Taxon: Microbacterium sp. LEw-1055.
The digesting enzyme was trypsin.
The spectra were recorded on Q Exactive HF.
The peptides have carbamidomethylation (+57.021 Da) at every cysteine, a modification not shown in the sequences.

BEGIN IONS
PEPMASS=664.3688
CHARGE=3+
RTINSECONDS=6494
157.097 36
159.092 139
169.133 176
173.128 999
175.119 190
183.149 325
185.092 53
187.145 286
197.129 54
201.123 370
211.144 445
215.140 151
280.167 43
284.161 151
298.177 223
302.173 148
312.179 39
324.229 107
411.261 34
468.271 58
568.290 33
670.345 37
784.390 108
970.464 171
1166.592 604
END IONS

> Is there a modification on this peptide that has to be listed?
No modifications to list.

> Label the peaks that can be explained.
y(1) (175.119), y(2) (312.179), y(4) (468.271), y(6) (670.345), y(7) (784.390), y(8) (970.464), y(10) (1166.592), b(2) (201.123), b(3) (302.173), b(3)-H2O (284.161), a(2) (173.128), int(GV) (157.097), int(PV-CO) (169.133), int(PL-CO) (183.149), int(SP) (185.092), int(TL-CO) (187.145), int(PV) (197.129), int(PL) (211.144), int(TL) (215.140), int(LSP-H2O) (280.167), int(LSP) (298.177), int(PLL) (324.229), int(LSPL) (411.261), int(PVWNA) (568.290), immonium W (159.092)

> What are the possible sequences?
TVTLSPLLPVWNAMGVHR
ID confidence: firm, 99%

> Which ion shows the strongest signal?
The peak at m/z 173.128 is the ion a(2), which here means the first 2 residues (TV), charge 1+, minus CO.

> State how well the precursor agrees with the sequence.
Calculation gives m/z 664.3680, hence an error of +1.2 ppm.

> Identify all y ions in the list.
y1, y2, y4, y6, y7, y8 and y10.